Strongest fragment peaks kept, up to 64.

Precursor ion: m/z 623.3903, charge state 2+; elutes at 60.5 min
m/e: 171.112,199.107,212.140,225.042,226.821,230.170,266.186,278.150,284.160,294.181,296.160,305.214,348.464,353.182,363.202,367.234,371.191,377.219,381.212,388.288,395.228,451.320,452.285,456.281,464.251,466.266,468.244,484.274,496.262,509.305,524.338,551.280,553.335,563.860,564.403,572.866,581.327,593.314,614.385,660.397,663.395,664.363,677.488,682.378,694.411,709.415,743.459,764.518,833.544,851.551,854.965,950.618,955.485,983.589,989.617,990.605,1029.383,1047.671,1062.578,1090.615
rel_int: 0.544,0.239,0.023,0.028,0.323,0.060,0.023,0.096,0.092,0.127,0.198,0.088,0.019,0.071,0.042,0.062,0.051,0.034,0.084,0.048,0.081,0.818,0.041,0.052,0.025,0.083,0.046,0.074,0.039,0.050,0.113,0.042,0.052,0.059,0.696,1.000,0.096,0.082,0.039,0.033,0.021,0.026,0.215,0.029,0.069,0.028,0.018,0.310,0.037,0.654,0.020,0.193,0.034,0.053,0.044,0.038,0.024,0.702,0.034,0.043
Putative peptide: TPPVSSLIK[TMTpro]
Match probability: 0.99
Chemical formula: C51[13C]7H101N11[15N]2O16; Calculated mass: 1244.7665 Da; Precursor mass error: -0.3 ppm; From protein: Large ribosomal subunit protein uL11 (rplK, P62432); Residues: 72-80; Protein's organism: Bdellovibrio bacteriovorus; Stretches of unproven order: none
Annotation: y1+ (451.320) | y2+ (564.403) | y3+ (677.488) | y4+ (764.518) | y5+ (851.551) | y6+ (950.618) | y7+ (1047.671) | y7++ (524.338) | y8++ (572.866) | b2+ (199.107) | b3+ (296.160) | b4+ (395.228) | b7+ (682.378) | y5-H2O+ (833.544) | y8-H2O++ (563.860) | b3-H2O+ (278.150) | b4-H2O+ (377.219) | b5-H2O+ (464.251) | b6-H2O+ (551.280) | b7-H2O+ (664.363) | a2+ (171.112) | a4+ (367.234) | parent-H2O++ (614.385) | PVS internal (284.160) | PPV internal (294.181) | PVSS internal (371.191) | PPVS internal (381.212) | PPVSS internal (468.244) | PVSSL internal (484.274) | PPVSSL internal (581.327) | whole tag (305.214)

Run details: Proteins were cut into peptides with trypsin. The peptides were measured on Orbitrap Fusion Lumos.